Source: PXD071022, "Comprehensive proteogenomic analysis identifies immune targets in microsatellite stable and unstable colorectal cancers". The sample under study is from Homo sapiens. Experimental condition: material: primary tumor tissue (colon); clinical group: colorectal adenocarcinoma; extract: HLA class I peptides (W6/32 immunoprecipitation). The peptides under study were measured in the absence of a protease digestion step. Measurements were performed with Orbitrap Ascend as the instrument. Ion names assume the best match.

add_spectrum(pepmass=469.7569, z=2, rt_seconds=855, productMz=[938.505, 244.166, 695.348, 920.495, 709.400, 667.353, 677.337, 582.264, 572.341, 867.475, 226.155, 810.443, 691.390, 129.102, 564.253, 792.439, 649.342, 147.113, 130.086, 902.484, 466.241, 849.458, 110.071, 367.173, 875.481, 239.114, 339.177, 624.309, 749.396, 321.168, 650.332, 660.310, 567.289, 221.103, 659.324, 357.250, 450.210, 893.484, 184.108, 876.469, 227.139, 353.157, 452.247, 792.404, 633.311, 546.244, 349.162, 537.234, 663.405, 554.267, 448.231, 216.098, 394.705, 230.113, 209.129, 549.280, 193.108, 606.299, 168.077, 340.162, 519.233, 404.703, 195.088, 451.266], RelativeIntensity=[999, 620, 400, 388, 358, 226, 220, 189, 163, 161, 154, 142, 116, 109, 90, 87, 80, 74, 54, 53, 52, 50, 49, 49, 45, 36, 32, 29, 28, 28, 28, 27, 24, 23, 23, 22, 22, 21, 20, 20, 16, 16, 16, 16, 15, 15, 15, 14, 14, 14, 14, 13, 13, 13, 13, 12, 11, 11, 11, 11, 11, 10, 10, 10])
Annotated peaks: 938.505 (prec); 244.166 (y2); 695.348 (b7); 709.400 (y6); 667.353 (a7); 677.337 (b7-H2O); 582.264 (b6); 572.341 (y5); 867.475 (y8); 226.155 (y2-H2O); 810.443 (y7); 691.390 (y6-H2O); 129.102 (y1-H2O); 564.253 (b6-H2O); 792.439 (y7-H2O); 147.113 (y1); 130.086 (y1-NH3); 466.241 (internal-HTNI); 849.458 (y8-H2O); 110.071 (imm(H)); 367.173 (b4); 239.114 (internal-TH); 339.177 (a4); 221.103 (internal-TH-H2O); 357.250 (y3); 450.210 (b5-H2O); 227.139 (y2-NH3); 353.157 (internal-HTN); 792.404 (b8); 349.162 (b4-H2O); 554.267 (a6); 216.098 (internal-TN); 230.113 (b3); 340.162 (internal-THT)
Proposed sequence: AGTHTNIPK [very strong]
Elemental formula: C40H67N13O13
Calculated mass: 937.4981 Da
Explained intensity: 82%
Cleavages seen: 7 of 8
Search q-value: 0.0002
Taxon: Homo sapiens